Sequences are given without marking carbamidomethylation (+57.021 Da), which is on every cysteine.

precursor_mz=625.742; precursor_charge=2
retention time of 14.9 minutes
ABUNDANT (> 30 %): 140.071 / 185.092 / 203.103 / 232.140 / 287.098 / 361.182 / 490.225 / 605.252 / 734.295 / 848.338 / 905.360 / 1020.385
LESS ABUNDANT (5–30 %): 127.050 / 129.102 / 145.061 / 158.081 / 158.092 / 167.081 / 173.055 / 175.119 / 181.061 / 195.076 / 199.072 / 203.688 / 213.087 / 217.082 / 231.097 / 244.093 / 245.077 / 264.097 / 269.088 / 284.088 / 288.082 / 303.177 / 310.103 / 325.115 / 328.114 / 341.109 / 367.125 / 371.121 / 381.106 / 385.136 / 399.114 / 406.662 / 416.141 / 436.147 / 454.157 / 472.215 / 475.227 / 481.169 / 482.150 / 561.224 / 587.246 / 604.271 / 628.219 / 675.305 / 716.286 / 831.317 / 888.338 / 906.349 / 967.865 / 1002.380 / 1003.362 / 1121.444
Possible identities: {"ETN(deam)GNEDEEGR": "99%"}
PTMs: deamidation on N3 | Monoisotopic mass: 1249.4695 Da | Cleavages seen: 10 of 10 | Source protein: Probable ATP-dependent RNA helicase DDX23 (DDX23, Q9BUQ8) | Species: Homo sapiens | Measured neutral mass: 1249.469 Da | Residues the ladder does not order: none
Explained peaks:
145.061,int N(deam)G-CO
158.092,y1-NH3
173.055,int N(deam)G
175.119,y1
199.072,int TN(deam)-H2O
203.103,a2
213.087,b2-H2O
217.082,int TN(deam)
231.097,b2
232.140,y2
244.093,int NE
245.077,int ED
287.098,int N(deam)GN
328.114,b3-H2O
361.182,y3
385.136,b4-H2O
416.141,int N(deam)GNE
472.215,y4-H2O
490.225,y4
561.224,y10^2
587.246,y5-H2O
605.252,y5
628.219,b6-H2O
716.286,y6-H2O
734.295,y6
831.317,y7-NH3
848.338,y7
888.338,y8-NH3
905.360,y8
1002.380,y9-H2O
1003.362,y9-NH3
1020.385,y9
1121.444,y10

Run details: The sample was prepared from Homo sapiens. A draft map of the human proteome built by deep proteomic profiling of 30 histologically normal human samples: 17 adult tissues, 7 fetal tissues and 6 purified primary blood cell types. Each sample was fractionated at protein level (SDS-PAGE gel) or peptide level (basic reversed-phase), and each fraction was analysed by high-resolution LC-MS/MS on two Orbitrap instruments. The sample: clinical group: histologically normal; time: adult; material: CD8+ T cells; extract: SDS-PAGE gel protein fractionation; method: gel fractionation, LTQ Orbitrap Elite; fraction: 08. Cleavage enzyme: trypsin. Fragmentation: HCD.